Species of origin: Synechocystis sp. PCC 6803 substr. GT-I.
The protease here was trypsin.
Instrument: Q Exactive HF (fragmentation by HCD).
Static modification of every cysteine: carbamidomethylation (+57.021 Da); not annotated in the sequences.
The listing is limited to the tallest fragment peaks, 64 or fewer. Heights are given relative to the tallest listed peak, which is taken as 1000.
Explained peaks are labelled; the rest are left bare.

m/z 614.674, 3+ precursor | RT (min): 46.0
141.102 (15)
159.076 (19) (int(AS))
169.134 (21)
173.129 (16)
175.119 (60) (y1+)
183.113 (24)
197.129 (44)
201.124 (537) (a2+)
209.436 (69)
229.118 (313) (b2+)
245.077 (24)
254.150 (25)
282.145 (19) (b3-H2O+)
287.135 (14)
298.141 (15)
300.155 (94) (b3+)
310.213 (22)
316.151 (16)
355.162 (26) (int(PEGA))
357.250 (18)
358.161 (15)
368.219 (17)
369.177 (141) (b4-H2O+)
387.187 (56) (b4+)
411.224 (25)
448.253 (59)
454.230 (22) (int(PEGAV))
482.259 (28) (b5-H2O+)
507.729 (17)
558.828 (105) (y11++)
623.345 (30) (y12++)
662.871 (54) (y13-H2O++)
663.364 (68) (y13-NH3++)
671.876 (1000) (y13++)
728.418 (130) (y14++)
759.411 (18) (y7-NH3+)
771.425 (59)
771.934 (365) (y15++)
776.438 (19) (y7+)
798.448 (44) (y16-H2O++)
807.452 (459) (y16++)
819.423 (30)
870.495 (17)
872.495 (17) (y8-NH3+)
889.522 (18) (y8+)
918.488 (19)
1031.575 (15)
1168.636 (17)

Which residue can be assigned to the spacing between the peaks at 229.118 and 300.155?
gap=71.037; residue=alanine (A); residue mass=71.037

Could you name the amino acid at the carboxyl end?
Arginine (R).

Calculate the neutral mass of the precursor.
First m/z − 1.00728, then × 3: 1841.000 Da.

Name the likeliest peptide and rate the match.
DLASLPEGAVIGTSSLRR - 99%
Another precursor seems to contribute: EDLVGEDLPLK (2+), giving b2+ 245.077, y3+ 357.250, b3+ 358.161, y7+ 771.425, y8+ 870.495